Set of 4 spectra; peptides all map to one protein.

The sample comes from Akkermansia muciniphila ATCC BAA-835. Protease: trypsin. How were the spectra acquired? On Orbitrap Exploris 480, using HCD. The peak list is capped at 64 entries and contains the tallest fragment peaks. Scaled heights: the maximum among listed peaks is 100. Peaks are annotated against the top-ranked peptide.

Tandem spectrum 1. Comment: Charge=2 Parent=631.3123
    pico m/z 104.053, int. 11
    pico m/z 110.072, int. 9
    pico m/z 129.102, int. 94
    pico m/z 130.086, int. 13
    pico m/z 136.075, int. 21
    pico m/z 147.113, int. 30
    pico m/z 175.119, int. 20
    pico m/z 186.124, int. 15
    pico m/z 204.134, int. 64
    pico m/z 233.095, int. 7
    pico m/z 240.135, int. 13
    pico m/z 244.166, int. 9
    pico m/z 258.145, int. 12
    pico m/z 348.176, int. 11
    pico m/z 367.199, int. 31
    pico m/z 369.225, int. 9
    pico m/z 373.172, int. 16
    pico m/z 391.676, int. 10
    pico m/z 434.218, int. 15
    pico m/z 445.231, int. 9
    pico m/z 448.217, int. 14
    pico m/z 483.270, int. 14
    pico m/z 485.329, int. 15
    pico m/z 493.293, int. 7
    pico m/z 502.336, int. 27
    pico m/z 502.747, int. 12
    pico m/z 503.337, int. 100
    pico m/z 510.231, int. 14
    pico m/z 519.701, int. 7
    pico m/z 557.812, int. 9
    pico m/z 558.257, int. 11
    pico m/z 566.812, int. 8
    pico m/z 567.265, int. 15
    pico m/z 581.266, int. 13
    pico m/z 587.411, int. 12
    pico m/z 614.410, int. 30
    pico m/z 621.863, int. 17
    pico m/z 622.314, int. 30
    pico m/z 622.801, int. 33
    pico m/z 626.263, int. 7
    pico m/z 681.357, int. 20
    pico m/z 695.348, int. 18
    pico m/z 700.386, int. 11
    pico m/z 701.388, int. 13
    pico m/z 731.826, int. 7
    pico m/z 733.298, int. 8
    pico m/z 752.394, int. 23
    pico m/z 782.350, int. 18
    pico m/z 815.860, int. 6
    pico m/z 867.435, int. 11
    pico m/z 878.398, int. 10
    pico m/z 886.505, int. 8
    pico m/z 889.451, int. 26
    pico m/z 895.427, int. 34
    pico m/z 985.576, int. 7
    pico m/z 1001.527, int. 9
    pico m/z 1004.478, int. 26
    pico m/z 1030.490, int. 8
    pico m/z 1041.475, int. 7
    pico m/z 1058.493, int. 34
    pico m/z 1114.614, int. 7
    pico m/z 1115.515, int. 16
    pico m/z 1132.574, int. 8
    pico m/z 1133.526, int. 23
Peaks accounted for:
| m/z | ion |
|---|---|
| 147.11 | y1 |
| 204.13 | y2 |
| 367.20 | y3 |
| 681.36 | y6 |
| 752.39 | y7 |
| 889.45 | y8 |
| 445.23 | y8^2 |
| 1004.48 | y9 |
| 502.75 | y9^2 |
| 1133.53 | y10 |
| 567.27 | y10^2 |
| 258.15 | b2 |
| 373.17 | b3 |
| 510.23 | b4 |
| 581.27 | b5 |
| 782.35 | b7 |
| 391.68 | b7^2 |
| 895.43 | b8 |
| 448.22 | b8^2 |
| 1058.49 | b9 |
| 1115.52 | b10 |
| 558.26 | b10^2 |
| 129.10 | y1-H2O |
| 130.09 | y1-NH3 |
| 186.12 | y2-H2O |
| 240.14 | b2-H2O |
| 878.40 | b8-NH3 |
| 1041.48 | b9-NH3 |
| 867.44 | a8 |
| 1030.49 | a9 |
| 622.31 | p-H2O^2 |
| 622.80 | p-NH3^2 |
| 110.07 | imm. H |
| 136.08 | imm. Y |
What it could be:
- KEDHASNLYGK, probability 0.99

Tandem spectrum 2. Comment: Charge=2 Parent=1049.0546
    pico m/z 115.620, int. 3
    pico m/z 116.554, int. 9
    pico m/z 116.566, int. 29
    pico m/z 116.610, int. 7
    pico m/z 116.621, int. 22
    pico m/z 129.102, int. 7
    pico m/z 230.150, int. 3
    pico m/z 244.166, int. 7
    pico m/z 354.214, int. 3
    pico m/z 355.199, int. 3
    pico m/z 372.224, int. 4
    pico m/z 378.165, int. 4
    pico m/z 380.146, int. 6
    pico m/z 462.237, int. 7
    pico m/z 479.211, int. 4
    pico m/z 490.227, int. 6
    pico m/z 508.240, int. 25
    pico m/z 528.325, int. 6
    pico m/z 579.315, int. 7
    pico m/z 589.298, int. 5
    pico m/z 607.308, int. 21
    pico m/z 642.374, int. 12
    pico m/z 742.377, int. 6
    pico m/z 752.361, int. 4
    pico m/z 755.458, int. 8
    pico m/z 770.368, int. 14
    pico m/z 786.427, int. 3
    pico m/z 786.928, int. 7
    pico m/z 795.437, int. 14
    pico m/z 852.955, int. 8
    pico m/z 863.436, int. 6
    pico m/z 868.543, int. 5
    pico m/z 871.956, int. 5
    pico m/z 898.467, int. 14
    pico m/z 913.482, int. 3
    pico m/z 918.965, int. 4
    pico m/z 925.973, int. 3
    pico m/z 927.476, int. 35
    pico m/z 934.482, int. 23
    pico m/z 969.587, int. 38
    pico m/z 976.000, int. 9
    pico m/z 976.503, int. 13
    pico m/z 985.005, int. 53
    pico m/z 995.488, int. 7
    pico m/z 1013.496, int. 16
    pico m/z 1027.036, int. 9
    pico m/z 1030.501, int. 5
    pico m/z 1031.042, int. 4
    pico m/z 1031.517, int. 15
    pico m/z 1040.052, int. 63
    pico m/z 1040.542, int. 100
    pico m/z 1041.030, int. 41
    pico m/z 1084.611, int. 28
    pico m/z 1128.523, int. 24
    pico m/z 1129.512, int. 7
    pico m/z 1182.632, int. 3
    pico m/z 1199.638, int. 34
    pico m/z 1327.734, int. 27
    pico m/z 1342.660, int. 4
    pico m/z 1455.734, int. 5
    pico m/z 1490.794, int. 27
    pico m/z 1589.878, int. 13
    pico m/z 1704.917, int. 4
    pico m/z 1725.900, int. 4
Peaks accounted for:
| m/z | ion |
|---|---|
| 244.17 | y2 |
| 372.22 | y3 |
| 528.33 | y4 |
| 642.37 | y5 |
| 755.46 | y6 |
| 868.54 | y7 |
| 969.59 | y8 |
| 1084.61 | y9 |
| 1199.64 | y10 |
| 1327.73 | y11 |
| 1490.79 | y12 |
| 1589.88 | y13 |
| 795.44 | y13^2 |
| 852.96 | y14^2 |
| 934.48 | y15^2 |
| 985.01 | y16^2 |
| 230.15 | b2 |
| 508.24 | b4 |
| 607.31 | b5 |
| 770.37 | b6 |
| 898.47 | b7 |
| 1013.50 | b8 |
| 1128.52 | b9 |
| 1342.66 | b11 |
| 1455.73 | b12 |
| 1725.90 | b14 |
| 863.44 | b14^2 |
| 927.48 | b15^2 |
| 976.00 | b16^2 |
| 129.10 | y1-H2O |
| 354.21 | y3-H2O |
| 355.20 | y3-NH3 |
| 786.43 | y13-H2O^2 |
| 786.93 | y13-NH3^2 |
| 925.97 | y15-NH3^2 |
| 976.50 | y16-NH3^2 |
| 490.23 | b4-H2O |
| 589.30 | b5-H2O |
| 752.36 | b6-H2O |
| 995.49 | b8-H2O |
| 918.97 | b15-NH3^2 |
| 579.32 | a5 |
| 742.38 | a6 |
| 1040.05 | p-H2O^2 |
| 1040.54 | p-NH3^2 |
| 378.17 | int. YDV |
| 380.15 | int. TYD |
| 479.21 | int. TYDV |
What it could be:
- KTYDVYKDDTLLNRQPK, probability 0.99

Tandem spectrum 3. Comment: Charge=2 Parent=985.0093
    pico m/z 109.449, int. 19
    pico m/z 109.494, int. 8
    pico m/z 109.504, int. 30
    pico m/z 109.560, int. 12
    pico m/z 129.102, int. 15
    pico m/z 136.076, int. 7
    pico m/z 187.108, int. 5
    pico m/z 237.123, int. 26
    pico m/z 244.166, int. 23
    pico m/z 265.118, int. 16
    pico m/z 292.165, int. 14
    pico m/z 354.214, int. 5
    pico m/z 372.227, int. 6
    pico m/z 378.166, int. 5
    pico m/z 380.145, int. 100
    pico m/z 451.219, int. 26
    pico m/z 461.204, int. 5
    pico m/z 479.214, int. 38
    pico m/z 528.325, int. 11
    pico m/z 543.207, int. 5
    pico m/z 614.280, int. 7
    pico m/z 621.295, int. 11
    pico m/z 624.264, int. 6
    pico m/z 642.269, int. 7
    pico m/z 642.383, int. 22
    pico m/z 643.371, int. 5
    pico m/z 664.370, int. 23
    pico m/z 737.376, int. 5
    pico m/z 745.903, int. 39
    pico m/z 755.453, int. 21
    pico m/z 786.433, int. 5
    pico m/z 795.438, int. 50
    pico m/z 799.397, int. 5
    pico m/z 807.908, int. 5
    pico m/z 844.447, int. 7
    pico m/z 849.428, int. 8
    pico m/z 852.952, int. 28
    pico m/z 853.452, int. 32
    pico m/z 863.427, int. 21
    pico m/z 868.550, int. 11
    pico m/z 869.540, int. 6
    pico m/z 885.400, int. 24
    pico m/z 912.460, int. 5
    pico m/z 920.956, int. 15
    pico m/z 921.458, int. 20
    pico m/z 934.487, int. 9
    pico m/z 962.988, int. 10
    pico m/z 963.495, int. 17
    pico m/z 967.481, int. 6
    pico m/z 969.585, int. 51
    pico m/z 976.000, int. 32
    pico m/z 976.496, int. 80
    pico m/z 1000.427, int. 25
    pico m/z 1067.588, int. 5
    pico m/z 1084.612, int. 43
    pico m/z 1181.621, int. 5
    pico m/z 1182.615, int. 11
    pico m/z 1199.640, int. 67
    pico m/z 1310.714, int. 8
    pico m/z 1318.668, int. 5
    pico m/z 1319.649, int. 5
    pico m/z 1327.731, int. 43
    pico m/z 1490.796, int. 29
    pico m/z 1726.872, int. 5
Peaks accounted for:
| m/z | ion |
|---|---|
| 244.17 | y2 |
| 372.23 | y3 |
| 528.33 | y4 |
| 755.45 | y6 |
| 969.59 | y8 |
| 1084.61 | y9 |
| 1199.64 | y10 |
| 1327.73 | y11 |
| 664.37 | y11^2 |
| 1490.80 | y12 |
| 745.90 | y12^2 |
| 795.44 | y13^2 |
| 852.95 | y14^2 |
| 934.49 | y15^2 |
| 265.12 | b2 |
| 380.15 | b3 |
| 479.21 | b4 |
| 885.40 | b7 |
| 1000.43 | b8 |
| 799.40 | b13^2 |
| 863.43 | b14^2 |
| 129.10 | y1-H2O |
| 354.21 | y3-H2O |
| 1067.59 | y9-NH3 |
| 1181.62 | y10-H2O |
| 1182.62 | y10-NH3 |
| 1310.71 | y11-NH3 |
| 786.43 | y13-H2O^2 |
| 461.20 | b4-H2O |
| 624.26 | b5-H2O |
| 237.12 | a2 |
| 451.22 | a4 |
| 976.00 | p-H2O^2 |
| 976.50 | p-NH3^2 |
| 292.17 | int. YK |
| 378.17 | int. YDV |
| 136.08 | imm. Y |
| 853.45 | y14^2 13C |
What it could be:
- TYDVYKDDTLLNRQPK, probability 0.99

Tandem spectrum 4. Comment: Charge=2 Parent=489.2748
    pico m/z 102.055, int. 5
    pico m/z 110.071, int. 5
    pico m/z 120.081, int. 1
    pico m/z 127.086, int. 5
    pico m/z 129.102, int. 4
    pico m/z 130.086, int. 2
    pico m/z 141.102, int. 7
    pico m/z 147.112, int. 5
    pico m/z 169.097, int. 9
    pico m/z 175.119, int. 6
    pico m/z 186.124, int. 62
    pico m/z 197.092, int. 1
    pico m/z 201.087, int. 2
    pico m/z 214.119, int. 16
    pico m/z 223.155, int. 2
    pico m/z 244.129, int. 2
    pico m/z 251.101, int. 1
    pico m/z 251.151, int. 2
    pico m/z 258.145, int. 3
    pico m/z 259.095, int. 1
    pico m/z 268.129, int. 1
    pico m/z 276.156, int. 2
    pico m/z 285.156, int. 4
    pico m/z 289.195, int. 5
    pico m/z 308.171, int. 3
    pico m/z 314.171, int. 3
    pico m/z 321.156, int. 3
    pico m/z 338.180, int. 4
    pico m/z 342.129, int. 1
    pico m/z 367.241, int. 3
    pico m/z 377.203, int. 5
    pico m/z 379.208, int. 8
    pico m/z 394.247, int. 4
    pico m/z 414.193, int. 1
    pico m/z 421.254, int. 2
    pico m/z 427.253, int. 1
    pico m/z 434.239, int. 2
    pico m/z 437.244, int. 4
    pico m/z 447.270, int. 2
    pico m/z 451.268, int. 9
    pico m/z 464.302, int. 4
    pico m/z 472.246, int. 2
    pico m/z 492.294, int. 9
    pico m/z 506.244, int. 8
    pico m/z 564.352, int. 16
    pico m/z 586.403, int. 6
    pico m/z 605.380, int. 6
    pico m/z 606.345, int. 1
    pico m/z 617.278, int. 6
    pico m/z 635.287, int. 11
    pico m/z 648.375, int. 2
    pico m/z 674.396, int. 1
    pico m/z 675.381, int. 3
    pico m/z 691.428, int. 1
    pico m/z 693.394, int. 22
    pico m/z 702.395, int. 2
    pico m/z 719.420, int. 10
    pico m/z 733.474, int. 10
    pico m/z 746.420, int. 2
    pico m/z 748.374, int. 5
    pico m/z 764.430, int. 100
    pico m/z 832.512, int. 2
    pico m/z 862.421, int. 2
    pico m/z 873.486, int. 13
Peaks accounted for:
| m/z | ion |
|---|---|
| 175.12 | y1 |
| 338.18 | y2 |
| 451.27 | y3 |
| 564.35 | y4 |
| 693.39 | y5 |
| 764.43 | y6 |
| 214.12 | b2 |
| 285.16 | b3 |
| 321.16 | y2-NH3 |
| 434.24 | y3-NH3 |
| 675.38 | y5-H2O |
| 746.42 | y6-H2O |
| 197.09 | b2-NH3 |
| 268.13 | b3-NH3 |
| 186.12 | a2 |
| 201.09 | int. AE |
| 314.17 | int. AEI |
| 427.25 | int. AEIL |
| 102.06 | imm. E |
What it could be:
- NVAEILYR, probability 0.99
Likely also present: AGIHIINLEETEK/3 at m/z 489.60, with y1 147.11, y2 276.16, y3 377.20, b4 379.21, b5 492.29, y4 506.24, b6 605.38, y5 635.29, b7 719.42, y6 748.37, y7 862.42

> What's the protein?
ErfK/YbiS/YcfS/YnhG family protein (Amuc_0820, B2UQB8).

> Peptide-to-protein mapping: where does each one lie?
KTYDVYKDDTLLNRQPK (63-79), TYDVYKDDTLLNRQPK (64-79), KEDHASNLYGK (127-137), NVAEILYR (200-207).

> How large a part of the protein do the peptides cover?
Coverage 15% (36/243 residues).